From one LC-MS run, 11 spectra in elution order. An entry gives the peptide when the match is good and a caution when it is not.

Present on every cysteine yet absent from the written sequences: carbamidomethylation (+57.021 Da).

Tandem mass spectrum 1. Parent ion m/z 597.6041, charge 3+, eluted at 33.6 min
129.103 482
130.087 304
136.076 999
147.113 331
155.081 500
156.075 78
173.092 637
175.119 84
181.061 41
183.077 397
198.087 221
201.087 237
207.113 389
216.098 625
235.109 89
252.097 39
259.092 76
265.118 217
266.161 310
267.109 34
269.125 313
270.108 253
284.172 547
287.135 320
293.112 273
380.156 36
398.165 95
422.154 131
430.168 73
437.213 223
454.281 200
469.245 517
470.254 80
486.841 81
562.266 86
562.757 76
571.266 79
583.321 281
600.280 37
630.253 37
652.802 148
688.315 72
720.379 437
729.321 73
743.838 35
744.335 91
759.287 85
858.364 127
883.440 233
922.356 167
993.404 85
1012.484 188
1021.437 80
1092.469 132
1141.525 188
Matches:
1. EASQAYEEYHEAVHK	0.99
Chemical formula: C78H111N21O28
Share of listed intensity explained: 80%
Marked peaks: 129.103 is y1-H2O, 130.087 is y1-NH3, 136.076 is immonium Y, 147.113 is y1, 173.092 is a2, 183.077 is b2-H2O, 198.087 is int(SQ-H2O), 201.087 is b2, 207.113 is int(AY-CO), 216.098 is int(SQ), 235.109 is int(AY), 259.092 is int(EE), 265.118 is int(YE-CO), 266.161 is y2-H2O, 267.109 is int(HE), 269.125 is int(ASQ-H2O), 270.108 is b3-H2O, 284.172 is y2, 287.135 is int(ASQ), 293.112 is int(YE), 398.165 is b4-H2O, 422.154 is int(YEE), 437.213 is int(HEAV), 454.281 is y4, 562.266 is y9-H2O++, 562.757 is y9-NH3++, 571.266 is y9++, 583.321 is y5, 652.802 is y10++, 688.315 is y11++, 720.379 is y6, 743.838 is y12-NH3++, 883.440 is y7, 1012.484 is y8, 1141.525 is y9

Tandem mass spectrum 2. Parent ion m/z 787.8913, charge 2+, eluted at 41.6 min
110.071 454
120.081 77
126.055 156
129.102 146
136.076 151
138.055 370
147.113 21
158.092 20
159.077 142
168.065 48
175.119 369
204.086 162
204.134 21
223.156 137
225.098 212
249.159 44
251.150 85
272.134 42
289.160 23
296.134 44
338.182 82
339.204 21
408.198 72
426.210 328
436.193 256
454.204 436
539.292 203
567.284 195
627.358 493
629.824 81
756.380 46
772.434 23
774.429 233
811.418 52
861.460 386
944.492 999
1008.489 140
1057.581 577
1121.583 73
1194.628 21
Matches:
1. SAASHIM[+15.9949]SFPAAVNR	0.99
Chemical formula: C67H107N21O21S
Share of listed intensity explained: 82%
Marked peaks: 110.071 is immonium H, 120.081 is immonium F, 158.092 is y1-NH3, 159.077 is b2, 175.119 is y1, 223.156 is int(HI-CO), 225.098 is int(SH), 251.150 is int(HI), 272.134 is y2-NH3, 289.160 is y2, 296.134 is int(ASH), 338.182 is int(SHI), 339.204 is int(PAAV), 426.210 is a5, 436.193 is b5-H2O, 454.204 is b5, 539.292 is a6, 567.284 is b6, 627.358 is y6, 629.824 is y11++, 774.429 is y7, 861.460 is y8, 944.492 is y9-CH4SO, 1008.489 is y9, 1057.581 is y10-CH4SO, 1121.583 is y10

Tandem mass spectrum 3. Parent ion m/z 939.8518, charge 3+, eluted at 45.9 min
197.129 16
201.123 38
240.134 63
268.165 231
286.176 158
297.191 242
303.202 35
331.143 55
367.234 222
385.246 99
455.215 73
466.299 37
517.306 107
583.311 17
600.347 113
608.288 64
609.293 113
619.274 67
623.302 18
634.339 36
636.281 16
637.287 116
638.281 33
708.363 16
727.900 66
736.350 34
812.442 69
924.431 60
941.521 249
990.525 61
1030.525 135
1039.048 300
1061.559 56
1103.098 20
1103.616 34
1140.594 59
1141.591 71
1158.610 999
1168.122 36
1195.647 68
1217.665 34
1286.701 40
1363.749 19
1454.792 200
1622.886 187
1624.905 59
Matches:
1. ALTVVEKPVEEPAPAKPASASLDRDVK	0.90
Chemical formula: C124H209N33O41
Share of listed intensity explained: 74%
Marked peaks: 197.129 is int(PV), 201.123 is int(TV), 240.134 is int(APA), 268.165 is b3-H2O, 286.176 is b3, 297.191 is int(PAK), 367.234 is b4-H2O, 385.246 is b4, 455.215 is int(PVEE), 466.299 is b5-H2O, 517.306 is y4, 623.302 is int(PVEEPA), 727.900 is y14++, 990.525 is y9, 1030.525 is y20-NH3++, 1039.048 is y20++, 1061.559 is y10, 1103.098 is y21++, 1140.594 is y11-H2O, 1141.591 is y11-NH3, 1158.610 is y11, 1195.647 is b11, 1286.701 is y12, 1363.749 is b13, 1454.792 is y14, 1622.886 is y16

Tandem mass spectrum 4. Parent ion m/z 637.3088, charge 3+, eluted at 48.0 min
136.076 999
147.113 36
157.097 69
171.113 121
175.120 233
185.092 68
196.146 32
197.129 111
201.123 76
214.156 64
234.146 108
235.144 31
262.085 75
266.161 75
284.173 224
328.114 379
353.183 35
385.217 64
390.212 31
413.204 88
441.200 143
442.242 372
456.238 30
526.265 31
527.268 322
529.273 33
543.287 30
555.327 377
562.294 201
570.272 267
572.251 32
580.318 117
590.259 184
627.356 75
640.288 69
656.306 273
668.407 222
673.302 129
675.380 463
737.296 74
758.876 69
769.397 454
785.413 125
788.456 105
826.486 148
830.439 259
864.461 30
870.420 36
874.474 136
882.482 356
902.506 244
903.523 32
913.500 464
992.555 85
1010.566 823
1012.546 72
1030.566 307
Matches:
1. LGM[+15.9949]GTNM[+15.9949]YPSSALLGTHK	0.99
Chemical formula: C81H132N22O27S2
Share of listed intensity explained: 47%
Marked peaks: 136.076 is immonium Y, 147.113 is y1, 157.097 is int(PS-CO), 171.113 is b2, 185.092 is int(PS), 262.085 is int(NM[+15.9949]), 266.161 is y2-H2O, 284.173 is y2, 385.217 is y3, 442.242 is y4, 526.265 is b6-CH4SO, 555.327 is y5, 572.251 is b6-H2O, 590.259 is b6, 668.407 is y6, 673.302 is b7-CH4SO, 737.296 is b7, 826.486 is y8, 870.420 is y16++, 913.500 is y9, 992.555 is y10-H2O, 1010.566 is y10

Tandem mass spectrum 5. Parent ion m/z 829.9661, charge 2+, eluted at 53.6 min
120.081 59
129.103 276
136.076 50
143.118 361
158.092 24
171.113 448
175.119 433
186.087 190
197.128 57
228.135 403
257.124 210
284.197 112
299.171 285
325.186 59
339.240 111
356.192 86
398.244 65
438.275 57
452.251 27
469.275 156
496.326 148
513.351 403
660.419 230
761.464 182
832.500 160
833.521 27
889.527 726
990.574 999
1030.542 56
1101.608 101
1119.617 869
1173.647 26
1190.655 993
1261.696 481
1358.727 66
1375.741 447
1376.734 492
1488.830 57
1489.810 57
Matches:
1. AVINAAETGATFPLKR	0.99
Chemical formula: C74H123N21O22
Share of listed intensity explained: 92%
Marked peaks: 120.081 is immonium F, 143.118 is a2, 158.092 is y1-NH3, 171.113 is b2, 175.119 is y1, 186.087 is int(NA), 228.135 is int(IN), 257.124 is int(NAA), 284.197 is b3, 299.171 is int(INA), 339.240 is int(PLK), 398.244 is b4, 452.251 is b5-NH3, 469.275 is b5, 496.326 is y4-NH3, 513.351 is y4, 660.419 is y5, 761.464 is y6, 832.500 is y7, 889.527 is y8, 990.574 is y9, 1101.608 is y10-H2O, 1119.617 is y10, 1190.655 is y11, 1261.696 is y12, 1375.741 is y13, 1376.734 is y13 13C, 1488.830 is y14

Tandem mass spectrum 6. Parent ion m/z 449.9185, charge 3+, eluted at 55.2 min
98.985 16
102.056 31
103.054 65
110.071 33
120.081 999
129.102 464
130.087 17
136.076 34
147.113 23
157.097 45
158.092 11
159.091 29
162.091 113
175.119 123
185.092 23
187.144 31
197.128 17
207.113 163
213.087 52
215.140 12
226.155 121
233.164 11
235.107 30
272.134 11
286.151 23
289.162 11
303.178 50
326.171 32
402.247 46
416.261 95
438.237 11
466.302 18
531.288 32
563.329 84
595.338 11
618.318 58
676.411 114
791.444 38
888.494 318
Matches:
1. FSPKPDIFLQR	0.99
Chemical formula: C64H98N16O16
Share of listed intensity explained: 68%
Marked peaks: 120.081 is immonium F, 157.097 is int(SP-CO), 158.092 is y1-NH3, 175.119 is y1, 185.092 is int(SP), 207.113 is a2, 213.087 is int(PD), 226.155 is int(PK), 235.107 is b2, 286.151 is y2-NH3, 303.178 is y2, 326.171 is int(PDI), 416.261 is y3, 438.237 is int(PKPD), 563.329 is y4, 676.411 is y5, 791.444 is y6, 888.494 is y7

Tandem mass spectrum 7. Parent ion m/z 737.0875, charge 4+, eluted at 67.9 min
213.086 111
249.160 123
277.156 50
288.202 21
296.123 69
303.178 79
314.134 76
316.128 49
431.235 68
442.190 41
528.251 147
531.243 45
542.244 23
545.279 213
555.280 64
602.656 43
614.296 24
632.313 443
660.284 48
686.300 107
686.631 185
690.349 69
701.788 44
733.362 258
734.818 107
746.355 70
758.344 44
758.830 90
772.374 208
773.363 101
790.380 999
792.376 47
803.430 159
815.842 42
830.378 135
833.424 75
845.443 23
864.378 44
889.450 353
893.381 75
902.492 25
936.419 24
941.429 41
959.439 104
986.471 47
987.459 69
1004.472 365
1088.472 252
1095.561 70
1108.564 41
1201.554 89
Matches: none found

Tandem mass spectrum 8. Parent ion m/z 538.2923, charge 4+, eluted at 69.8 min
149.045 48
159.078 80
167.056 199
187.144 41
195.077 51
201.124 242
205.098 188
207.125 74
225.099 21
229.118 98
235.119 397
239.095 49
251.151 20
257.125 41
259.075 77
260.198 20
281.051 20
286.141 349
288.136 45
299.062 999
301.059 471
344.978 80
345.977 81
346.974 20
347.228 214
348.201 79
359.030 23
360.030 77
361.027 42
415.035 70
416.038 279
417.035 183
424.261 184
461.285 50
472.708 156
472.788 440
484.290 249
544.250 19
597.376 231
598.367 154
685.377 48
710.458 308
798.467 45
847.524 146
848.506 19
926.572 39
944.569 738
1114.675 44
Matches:
1. GTFGAQM[+15.9949]VDLGLPHIIHSLK	0.90
Chemical formula: C97H156N26O27S
Share of listed intensity explained: 44%
Marked peaks: 159.078 is b2, 257.125 is int(GAQ), 260.198 is y2, 286.141 is int(DLG), 288.136 is b3-H2O, 347.228 is y3, 348.201 is int(LPH), 424.261 is y7++, 461.285 is int(LPHI), 472.788 is y8++, 484.290 is y4, 544.250 is b6-H2O, 597.376 is y5, 685.377 is int(PHIIHS), 710.458 is y6, 847.524 is y7, 926.572 is y8-H2O, 944.569 is y8, 1114.675 is y10

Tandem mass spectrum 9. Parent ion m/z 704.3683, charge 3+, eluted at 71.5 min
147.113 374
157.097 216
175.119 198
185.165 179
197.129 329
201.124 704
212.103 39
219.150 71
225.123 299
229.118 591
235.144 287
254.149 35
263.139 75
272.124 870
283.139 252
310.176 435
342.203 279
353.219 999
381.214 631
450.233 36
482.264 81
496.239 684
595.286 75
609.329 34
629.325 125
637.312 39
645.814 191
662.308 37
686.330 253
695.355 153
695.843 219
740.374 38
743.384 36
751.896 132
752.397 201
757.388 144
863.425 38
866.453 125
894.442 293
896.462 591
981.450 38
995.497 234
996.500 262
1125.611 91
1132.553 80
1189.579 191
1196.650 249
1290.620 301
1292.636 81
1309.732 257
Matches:
1. [-17.0265]-QLGVDILVTGHTHQFTAYK	0.99
Chemical formula: C97H147N25O28
Share of listed intensity explained: 74%
Marked peaks: 147.113 is y1, 157.097 is int(GV), 197.129 is a2, 201.124 is int(VT), 225.123 is b2, 229.118 is int(DI), 254.149 is a3, 272.124 is int(GVD), 310.176 is y2, 342.203 is int(DIL), 353.219 is a4, 381.214 is b4, 482.264 is y4, 496.239 is b5, 595.286 is y10++, 609.329 is b6, 629.325 is y5, 645.814 is y11++, 695.355 is y12++, 743.384 is y13-NH3++, 751.896 is y13++, 752.397 is y13++ 13C, 757.388 is y6, 894.442 is y7, 995.497 is y8, 996.500 is y8 13C, 1132.553 is y9, 1189.579 is y10, 1290.620 is y11

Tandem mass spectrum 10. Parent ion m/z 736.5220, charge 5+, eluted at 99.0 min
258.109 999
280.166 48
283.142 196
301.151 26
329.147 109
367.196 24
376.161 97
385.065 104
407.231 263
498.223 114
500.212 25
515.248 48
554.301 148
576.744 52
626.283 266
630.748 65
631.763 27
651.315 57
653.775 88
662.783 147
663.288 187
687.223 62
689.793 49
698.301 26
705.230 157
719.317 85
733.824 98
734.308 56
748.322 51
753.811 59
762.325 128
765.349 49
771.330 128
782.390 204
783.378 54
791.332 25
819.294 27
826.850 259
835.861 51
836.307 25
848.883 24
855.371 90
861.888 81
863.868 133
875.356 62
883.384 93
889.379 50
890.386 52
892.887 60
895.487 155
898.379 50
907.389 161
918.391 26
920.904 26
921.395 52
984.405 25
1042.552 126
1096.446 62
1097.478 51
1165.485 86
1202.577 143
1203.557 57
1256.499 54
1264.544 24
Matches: none found

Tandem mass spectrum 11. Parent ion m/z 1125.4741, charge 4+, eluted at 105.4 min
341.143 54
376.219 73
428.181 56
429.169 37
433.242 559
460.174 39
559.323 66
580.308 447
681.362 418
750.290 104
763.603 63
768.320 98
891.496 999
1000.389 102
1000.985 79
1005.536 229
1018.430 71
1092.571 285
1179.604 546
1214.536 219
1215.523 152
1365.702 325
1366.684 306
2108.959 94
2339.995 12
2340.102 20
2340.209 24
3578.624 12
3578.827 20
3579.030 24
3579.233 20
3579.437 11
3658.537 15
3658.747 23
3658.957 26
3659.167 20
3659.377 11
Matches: not identified

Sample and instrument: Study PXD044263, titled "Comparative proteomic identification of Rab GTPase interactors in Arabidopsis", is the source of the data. The sample is from Arabidopsis thaliana. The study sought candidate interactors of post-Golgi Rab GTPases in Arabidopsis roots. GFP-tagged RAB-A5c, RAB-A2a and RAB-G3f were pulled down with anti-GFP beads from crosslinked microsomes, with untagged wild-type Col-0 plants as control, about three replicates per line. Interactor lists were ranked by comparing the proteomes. Experimental condition: strain: Col-0; material: roots; treatment: naphthyl acetic acid; dose: 5 µM; time: 3 days after treatment (17 days growth); medium: 0.3x Murashige and Skoog, 1% sucrose, liquid; extract: anti-GFP co-immunoprecipitation of crosslinked microsomes. enzyme=trypsin. What were the spectra measured on? Q Exactive.